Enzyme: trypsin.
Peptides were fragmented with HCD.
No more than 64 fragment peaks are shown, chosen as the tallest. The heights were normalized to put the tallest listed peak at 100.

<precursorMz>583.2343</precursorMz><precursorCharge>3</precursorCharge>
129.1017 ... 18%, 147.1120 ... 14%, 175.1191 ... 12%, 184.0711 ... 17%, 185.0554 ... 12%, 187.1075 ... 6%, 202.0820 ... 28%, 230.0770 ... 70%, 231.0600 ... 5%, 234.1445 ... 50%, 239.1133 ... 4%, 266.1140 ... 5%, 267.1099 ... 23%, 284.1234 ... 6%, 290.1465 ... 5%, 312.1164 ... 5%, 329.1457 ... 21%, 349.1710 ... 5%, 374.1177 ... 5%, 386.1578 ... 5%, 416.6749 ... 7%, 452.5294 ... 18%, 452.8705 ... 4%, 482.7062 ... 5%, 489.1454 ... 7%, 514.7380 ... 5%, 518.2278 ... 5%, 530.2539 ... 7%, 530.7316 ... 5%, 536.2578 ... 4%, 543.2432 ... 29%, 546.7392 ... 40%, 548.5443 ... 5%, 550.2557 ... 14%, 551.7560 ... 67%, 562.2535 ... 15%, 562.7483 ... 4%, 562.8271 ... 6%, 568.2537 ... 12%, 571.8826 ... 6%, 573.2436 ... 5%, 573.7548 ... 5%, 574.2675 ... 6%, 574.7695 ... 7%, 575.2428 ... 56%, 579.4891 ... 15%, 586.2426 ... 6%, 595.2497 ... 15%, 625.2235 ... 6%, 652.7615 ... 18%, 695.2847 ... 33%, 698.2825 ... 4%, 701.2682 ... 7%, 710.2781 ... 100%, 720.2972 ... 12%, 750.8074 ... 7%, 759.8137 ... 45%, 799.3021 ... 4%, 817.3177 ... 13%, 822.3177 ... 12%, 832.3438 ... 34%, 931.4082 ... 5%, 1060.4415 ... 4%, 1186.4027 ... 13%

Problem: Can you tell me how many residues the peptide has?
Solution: It contains 16 residues.

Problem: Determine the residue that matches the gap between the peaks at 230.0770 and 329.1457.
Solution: With a residue mass of 99.0684, valine (V) matches the gap of 99.0687.

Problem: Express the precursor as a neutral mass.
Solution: The neutral mass is 1746.681 Da, from (m/z − 1.00728) × 3.

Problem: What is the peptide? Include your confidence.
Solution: NDVDDEEVHGSSDDSK (near certain)

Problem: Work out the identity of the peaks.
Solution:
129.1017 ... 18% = y1-H2O, 147.1120 ... 14% = y1, 175.1191 ... 12% = ?, 184.0711 ... 17% = ?, 185.0554 ... 12% = ?, 187.1075 ... 6% = ?, 202.0820 ... 28% = a2, 230.0770 ... 70% = b2, 231.0600 ... 5% = int(DD), 234.1445 ... 50% = y2, 239.1133 ... 4% = ?, 266.1140 ... 5% = ?, 267.1099 ... 23% = y5-H2O++, 284.1234 ... 6% = ?, 290.1465 ... 5% = ?, 312.1164 ... 5% = b3-NH3, 329.1457 ... 21% = b3, 349.1710 ... 5% = y3, 374.1177 ... 5% = int(DEE), 386.1578 ... 5% = ?, 416.6749 ... 7% = y8++, 452.5294 ... 18% = ?, 452.8705 ... 4% = ?, 482.7062 ... 5% = ?, 489.1454 ... 7% = int(DDEE), 514.7380 ... 5% = ?, 518.2278 ... 5% = ?, 530.2539 ... 7% = ?, 530.7316 ... 5% = y10++, 536.2578 ... 4% = ?, 543.2432 ... 29% = ?, 546.7392 ... 40% = ?, 548.5443 ... 5% = ?, 550.2557 ... 14% = ?, 551.7560 ... 67% = ?, 562.2535 ... 15% = ?, 562.7483 ... 4% = ?, 562.8271 ... 6% = ?, 568.2537 ... 12% = ?, 571.8826 ... 6% = ?, 573.2436 ... 5% = ?, 573.7548 ... 5% = ?, 574.2675 ... 6% = ?, 574.7695 ... 7% = ?, 575.2428 ... 56% = ?, 579.4891 ... 15% = ?, 586.2426 ... 6% = y11-H2O++, 595.2497 ... 15% = y11++, 625.2235 ... 6% = ?, 652.7615 ... 18% = y12++, 695.2847 ... 33% = y7, 698.2825 ... 4% = ?, 701.2682 ... 7% = y13-H2O++, 710.2781 ... 100% = y13++, 720.2972 ... 12% = ?, 750.8074 ... 7% = y14-H2O++, 759.8137 ... 45% = y14++, 799.3021 ... 4% = ?, 817.3177 ... 13% = y15++, 822.3177 ... 12% = ?, 832.3438 ... 34% = y8, 931.4082 ... 5% = y9, 1060.4415 ... 4% = y10, 1186.4027 ... 13% = ?

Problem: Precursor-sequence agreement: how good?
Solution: Taking 583.2345 as the calculated m/z, the error equals -0.3 ppm.

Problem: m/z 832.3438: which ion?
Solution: The peak at m/z 832.3438 belongs to y8, i.e. the last 8 residues (HGSSDDSK), charge 1+.

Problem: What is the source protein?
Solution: Centromere protein C (CENPC, Q03188), residues 699 to 714.